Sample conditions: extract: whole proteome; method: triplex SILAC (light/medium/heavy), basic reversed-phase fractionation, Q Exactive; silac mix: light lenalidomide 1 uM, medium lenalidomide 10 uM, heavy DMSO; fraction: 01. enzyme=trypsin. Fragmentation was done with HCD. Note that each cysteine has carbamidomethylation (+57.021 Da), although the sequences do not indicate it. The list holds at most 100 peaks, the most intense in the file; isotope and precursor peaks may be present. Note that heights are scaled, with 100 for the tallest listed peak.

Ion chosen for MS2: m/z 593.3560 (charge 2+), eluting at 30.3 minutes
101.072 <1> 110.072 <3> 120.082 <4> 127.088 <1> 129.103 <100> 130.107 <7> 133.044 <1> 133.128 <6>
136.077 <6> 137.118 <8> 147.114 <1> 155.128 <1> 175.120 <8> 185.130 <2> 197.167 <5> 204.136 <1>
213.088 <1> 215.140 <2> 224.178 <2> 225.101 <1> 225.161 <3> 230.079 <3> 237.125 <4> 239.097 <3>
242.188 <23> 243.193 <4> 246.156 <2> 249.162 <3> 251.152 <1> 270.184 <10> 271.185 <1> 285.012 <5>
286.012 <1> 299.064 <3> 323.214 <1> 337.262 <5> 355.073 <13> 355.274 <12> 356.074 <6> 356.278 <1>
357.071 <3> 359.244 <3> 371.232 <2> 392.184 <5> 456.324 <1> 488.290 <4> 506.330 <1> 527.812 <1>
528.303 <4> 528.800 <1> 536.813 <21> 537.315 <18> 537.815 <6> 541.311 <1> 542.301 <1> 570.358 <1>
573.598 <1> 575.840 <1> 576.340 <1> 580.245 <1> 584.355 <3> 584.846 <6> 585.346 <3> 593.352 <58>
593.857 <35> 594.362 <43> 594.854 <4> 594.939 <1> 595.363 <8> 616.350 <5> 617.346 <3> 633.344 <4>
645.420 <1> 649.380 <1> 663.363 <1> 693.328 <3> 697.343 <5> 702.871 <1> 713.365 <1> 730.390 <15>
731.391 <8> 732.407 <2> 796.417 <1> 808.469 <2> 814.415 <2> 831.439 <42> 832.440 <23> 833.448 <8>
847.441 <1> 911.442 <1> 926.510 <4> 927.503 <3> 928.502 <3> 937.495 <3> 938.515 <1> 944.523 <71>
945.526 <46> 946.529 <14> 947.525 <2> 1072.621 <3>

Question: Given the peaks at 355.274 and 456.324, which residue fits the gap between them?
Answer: Taking the difference yields 101.050, in agreement with threonine (T), residue mass 101.048.

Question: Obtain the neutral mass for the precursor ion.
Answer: Neutral mass = 2 × (m/z − 1.00728) = 1184.697 Da.

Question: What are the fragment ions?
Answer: [(101.07, "immonium Q"), (175.12, "y1+"), (185.13, "int LA"), (215.14, "int LT"), (224.18, "b2-H2O+"), (225.16, "b2-NH3+"), (242.19, "b2+"), (243.19, "b2+ iso1"), (246.16, "y2+"), (337.26, "b3-H2O+"), (355.27, "b3+"), (356.28, "b3+ iso1"), (359.24, "y3+"), (456.32, "b4+"), (488.29, "y4+"), (527.81, "y9-H2O++"), (528.30, "y9-NH3++"), (528.80, "y9-NH3++ iso1"), (536.81, "y9++"), (537.32, "y9++ iso1"), (537.82, "y9++ iso2"), (584.36, "parent-H2O++"), (584.85, "parent-NH3++"), (585.35, "parent-NH3++ iso1"), (593.35, "parent++"), (593.86, "parent++ iso1"), (594.36, "parent++ iso2"), (616.35, "y5+"), (713.37, "y6-NH3+"), (730.39, "y6+"), (731.39, "y6+ iso1"), (814.42, "y7-NH3+"), (831.44, "y7+"), (832.44, "y7+ iso1"), (833.45, "y7+ iso2"), (926.51, "y8-H2O+"), (944.52, "y8+"), (945.53, "y8+ iso1"), (946.53, "y8+ iso2"), (947.53, "y8+ iso3"), (1072.62, "y9+")]

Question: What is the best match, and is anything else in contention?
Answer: {"LKLTNQELAR": "confident"}

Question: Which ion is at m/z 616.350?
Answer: It is y5+ at m/z 616.350: the last 5 residues (QELAR), charge 1+.

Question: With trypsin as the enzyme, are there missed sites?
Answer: 1; cleavage was missed after K2.

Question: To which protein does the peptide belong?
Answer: EF-hand calcium-binding domain-containing protein 4B (CRACR2A, Q9BSW2), residues 308 to 317.